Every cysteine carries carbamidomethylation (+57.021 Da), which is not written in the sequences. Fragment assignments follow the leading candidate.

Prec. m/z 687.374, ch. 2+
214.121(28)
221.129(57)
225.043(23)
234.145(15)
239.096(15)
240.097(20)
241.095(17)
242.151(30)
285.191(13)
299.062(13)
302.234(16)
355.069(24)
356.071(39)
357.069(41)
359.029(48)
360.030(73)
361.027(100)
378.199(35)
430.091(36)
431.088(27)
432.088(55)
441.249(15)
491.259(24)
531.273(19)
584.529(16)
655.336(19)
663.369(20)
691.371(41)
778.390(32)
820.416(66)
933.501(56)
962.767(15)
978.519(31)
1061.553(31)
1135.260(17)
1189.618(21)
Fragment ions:
* 491.259 = y4
* 691.371 = y5 +K(lac)
* 820.416 = y6 +E
* 933.501 = y7 +I
* 1061.553 = y8 +Q
* 1189.618 = y10 +GA
* 242.151 = b3 +ALG
* 441.249 = b5 +AQ
Best candidate: ALGAQIEK(lac)TTNR
Probability: 0.90
Calculated mass: 1372.7310 Da; Explained intensity: 25%; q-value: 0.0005; Protein match: Splicing regulator SDE2 (SDE2, Q6IQ49); Protein positions: 87-98; Taxon: Homo sapiens; Observed mass: 1372.733 Da; Order not shown by the fragments: A1-L2, T9-R12

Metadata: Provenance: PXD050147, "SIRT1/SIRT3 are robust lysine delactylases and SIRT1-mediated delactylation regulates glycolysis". This sample is of Homo sapiens origin. Recorded for this sample: strain: HepG2; material: cells; health: hepatoblastoma; genotype: SIRT1 knockout; extract: lysine lactylation peptide enrichment (pan anti-Kla). The peptides result from digestion with trypsin. MS/MS on Q Exactive HF, fragmentation by HCD.